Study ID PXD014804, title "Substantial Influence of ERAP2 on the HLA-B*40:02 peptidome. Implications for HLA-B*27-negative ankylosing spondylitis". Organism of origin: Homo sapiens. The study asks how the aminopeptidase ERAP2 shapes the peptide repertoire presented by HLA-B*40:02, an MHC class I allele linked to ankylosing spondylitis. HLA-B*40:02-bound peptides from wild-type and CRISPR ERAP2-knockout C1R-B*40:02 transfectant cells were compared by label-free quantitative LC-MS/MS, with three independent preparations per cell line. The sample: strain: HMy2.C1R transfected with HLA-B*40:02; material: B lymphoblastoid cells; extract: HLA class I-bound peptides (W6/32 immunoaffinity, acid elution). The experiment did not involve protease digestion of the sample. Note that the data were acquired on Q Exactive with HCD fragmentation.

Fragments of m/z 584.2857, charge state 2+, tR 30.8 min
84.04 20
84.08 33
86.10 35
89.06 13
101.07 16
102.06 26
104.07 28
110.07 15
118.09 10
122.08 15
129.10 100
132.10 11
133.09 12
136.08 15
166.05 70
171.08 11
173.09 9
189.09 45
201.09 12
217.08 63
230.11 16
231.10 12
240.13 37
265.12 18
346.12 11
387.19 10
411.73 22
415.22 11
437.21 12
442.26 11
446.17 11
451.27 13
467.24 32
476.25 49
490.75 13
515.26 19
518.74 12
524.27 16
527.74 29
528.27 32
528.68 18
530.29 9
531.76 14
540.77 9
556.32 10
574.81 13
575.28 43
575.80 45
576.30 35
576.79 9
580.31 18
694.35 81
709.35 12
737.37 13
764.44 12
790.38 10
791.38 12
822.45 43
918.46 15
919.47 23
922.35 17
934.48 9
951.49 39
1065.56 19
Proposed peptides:
- SEEKNERYL | secure, 99%
Modifications: none; Molecular formula: C49H78N14O19; Monoisotopic mass: 1166.5568 Da; Precursor mass error: +0.1 ppm; Matched intensity: 45%; Backbone bonds with an ion: 8 of 8; Protein match: Rho guanine nucleotide exchange factor 7 (ARHGEF7, Q14155); Position in protein: 493-501; Protein's organism: Homo sapiens; Neutral mass: 1166.557 Da; Order not shown by the fragments: none
Fragment ions: 132.10 (y1), 451.27 (y3), 580.31 (y4), 694.35 (y5), 822.45 (y6), 411.73 (y6(2+)), 951.49 (y7), 476.25 (y7(2+)), 540.77 (y8(2+)), 217.08 (b2), 346.12 (b3), 437.21 (b7(2+)), 518.74 (b8(2+)), 467.24 (y7-H2O(2+)), 531.76 (y8-H2O(2+)), 189.09 (a2), 575.28 (p-H2O(2+)), 387.19 (internal EEK), 84.04 (imm. E-H2O), 84.08 (imm. K-NH3), 86.10 (imm. L/I), 102.06 (imm. E), 136.08 (imm. Y)